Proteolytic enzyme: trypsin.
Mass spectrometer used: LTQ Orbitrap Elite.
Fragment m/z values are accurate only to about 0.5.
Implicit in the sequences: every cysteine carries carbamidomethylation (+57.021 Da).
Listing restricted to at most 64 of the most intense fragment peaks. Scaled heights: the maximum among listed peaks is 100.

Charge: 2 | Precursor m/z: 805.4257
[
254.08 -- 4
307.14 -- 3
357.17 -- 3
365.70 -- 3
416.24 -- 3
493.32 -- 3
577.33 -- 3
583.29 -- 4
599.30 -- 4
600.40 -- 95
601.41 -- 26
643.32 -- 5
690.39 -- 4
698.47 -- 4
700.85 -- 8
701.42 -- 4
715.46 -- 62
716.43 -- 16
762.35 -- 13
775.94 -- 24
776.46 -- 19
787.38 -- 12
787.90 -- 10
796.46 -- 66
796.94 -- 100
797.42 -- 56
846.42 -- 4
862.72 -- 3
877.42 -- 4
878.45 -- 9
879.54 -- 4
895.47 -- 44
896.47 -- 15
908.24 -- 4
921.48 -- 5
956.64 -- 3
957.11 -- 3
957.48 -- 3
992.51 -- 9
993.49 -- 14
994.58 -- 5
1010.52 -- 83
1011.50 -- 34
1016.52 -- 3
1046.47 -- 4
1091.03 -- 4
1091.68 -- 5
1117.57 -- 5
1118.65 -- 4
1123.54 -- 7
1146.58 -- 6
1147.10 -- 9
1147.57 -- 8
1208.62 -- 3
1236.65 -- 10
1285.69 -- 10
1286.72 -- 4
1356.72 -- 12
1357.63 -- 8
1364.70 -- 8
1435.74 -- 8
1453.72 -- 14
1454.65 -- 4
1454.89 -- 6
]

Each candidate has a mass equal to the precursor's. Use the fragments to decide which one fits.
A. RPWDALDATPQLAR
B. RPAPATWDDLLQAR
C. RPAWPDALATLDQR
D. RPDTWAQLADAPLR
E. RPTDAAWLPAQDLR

Candidate B. Matched ions (b and y): 6 for A, 16 for B, 6 for C, 5 for D and 4 for E.

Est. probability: 0.99
Identified fragments: 600.40 = y5; 1010.52 = b9; 796.46 = precursor-H2O²⁺; 715.46 = y6; 895.47 = b8; 1011.50 = b9 isotope; 601.41 = y5 isotope; 716.43 = y6 isotope; 896.47 = b8 isotope; 1453.72 = y13; 993.49 = b9-NH3; 762.35 = b7-H2O; 1356.72 = y12; 1285.69 = y11; 1236.65 = b11; 992.51 = b9-H2O; 878.45 = b8-NH3; 1435.74 = b13; 1357.63 = y12 isotope; 1364.70 = b12; 1123.54 = b10; 643.32 = y11²⁺; 1117.57 = y9; 994.58 = b9-NH3 isotope; 879.54 = b8-NH3 isotope; 254.08 = b2; 1118.65 = y9 isotope; 698.47 = y6-NH3; 583.29 = y5-NH3; 1286.72 = y11 isotope; 877.42 = b8-H2O; 1454.65 = y13 isotope; 1208.62 = a11; 493.32 = b5; 577.33 = b6-NH3; 1016.52 = y8; 307.14 = b3-H2O; 357.17 = y3-NH3